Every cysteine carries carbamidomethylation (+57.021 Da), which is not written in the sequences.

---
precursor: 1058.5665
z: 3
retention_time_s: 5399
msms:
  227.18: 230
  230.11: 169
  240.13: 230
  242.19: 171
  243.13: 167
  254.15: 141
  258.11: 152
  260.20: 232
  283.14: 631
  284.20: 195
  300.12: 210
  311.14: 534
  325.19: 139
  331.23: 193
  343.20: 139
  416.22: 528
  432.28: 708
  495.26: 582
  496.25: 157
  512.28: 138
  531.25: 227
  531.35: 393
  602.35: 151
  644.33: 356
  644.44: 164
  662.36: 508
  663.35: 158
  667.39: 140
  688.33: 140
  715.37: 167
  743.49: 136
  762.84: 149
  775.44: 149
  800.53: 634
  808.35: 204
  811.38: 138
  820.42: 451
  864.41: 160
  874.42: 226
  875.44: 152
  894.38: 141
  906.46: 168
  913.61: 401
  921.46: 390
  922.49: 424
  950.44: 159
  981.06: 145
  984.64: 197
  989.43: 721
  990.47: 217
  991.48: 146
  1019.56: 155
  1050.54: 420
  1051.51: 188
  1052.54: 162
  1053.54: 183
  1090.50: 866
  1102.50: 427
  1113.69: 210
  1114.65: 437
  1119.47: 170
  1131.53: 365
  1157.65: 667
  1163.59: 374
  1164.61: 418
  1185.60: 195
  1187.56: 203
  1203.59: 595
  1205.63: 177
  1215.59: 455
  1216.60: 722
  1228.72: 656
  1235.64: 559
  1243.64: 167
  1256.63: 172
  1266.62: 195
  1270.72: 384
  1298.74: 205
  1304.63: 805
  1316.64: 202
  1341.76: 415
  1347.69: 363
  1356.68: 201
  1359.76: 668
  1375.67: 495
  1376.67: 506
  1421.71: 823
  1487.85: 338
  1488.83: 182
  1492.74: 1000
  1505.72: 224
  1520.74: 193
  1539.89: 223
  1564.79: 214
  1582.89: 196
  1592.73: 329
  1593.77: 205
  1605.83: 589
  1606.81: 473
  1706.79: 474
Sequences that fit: {"STEADDNKQLLTQLEKMDEAIGVIVTAIK": 0.90}
Modifications: none
Elemental formula: C136H233N35O49S
Precursor mass error: +7.5 ppm
Backbone bonds with an ion: 17 of 28
Residues the ladder does not order: S1-Q9, Q13-E15, I28-K29
Annotated peaks:
242.19 → y2-H2O
260.20 → y2
300.12 → b3-H2O
325.19 → internal LTQ-H2O
331.23 → y3
343.20 → internal LTQ
432.28 → y4
531.35 → y5
644.44 → y6
743.49 → y7
800.53 → y8
913.61 → y9
984.64 → y10
989.43 → b9
1052.54 → precursor-H2O+++
1102.50 → b10
1113.69 → y11
1187.56 → b21++
1215.59 → b11
1228.72 → y12
1256.63 → b23-H2O++
1316.64 → b12
1341.76 → y13-H2O
1359.76 → y13
1487.85 → y14

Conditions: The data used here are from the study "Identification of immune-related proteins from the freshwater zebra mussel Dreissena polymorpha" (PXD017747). This sample is of Dreissena polymorpha origin. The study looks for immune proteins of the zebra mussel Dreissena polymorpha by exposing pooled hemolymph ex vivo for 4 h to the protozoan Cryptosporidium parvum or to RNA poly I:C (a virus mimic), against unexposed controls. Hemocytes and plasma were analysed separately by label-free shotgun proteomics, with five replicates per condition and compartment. The digestion used trypsin. Mass spectrometer used: Q Exactive HF.